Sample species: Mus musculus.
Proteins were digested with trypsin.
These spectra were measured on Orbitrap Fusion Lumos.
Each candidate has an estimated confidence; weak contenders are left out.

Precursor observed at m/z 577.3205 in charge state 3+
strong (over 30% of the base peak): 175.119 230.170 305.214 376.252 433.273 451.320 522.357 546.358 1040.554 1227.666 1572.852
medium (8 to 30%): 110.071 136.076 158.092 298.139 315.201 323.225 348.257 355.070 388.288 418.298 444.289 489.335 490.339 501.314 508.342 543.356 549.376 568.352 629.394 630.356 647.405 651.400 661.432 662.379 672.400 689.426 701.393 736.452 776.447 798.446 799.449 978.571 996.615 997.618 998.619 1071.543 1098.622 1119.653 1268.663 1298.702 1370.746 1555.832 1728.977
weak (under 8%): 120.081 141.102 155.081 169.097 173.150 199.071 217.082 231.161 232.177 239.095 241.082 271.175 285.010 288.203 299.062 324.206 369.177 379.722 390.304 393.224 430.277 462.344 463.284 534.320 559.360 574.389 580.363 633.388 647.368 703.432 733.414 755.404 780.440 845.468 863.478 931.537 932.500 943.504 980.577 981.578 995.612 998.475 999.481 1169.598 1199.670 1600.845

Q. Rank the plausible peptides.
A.
1. [TMTpro]-QLTESSEEAK[TMTpro] (0.99)

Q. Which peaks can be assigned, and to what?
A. 305.214 = whole tag | 433.273 = b1+ | 451.320 = y1+ | 522.357 = y2+ | 546.358 = b2+ | 629.394 = b3-H2O+ | 633.388 = y3-H2O+ | 647.405 = b3+ | 651.400 = y3+ | 776.447 = b4+ | 780.440 = y4+ | 845.468 = b5-H2O+ | 863.478 = b5+ | 932.500 = b6-H2O+
Apparently also in the isolation window: [TMTpro]-RVEPGSPAEAAALR/3 at m/z 576.66, with 175.119 = y1+ | 288.203 = y2+ | 430.277 = y4+ | 501.314 = y5+ | 630.356 = y6+ | 689.426 = b3+ | 701.393 = y7+ | 798.446 = y8+ | 1098.622 = b8+ | 1227.666 = b9+ | 1298.702 = b10+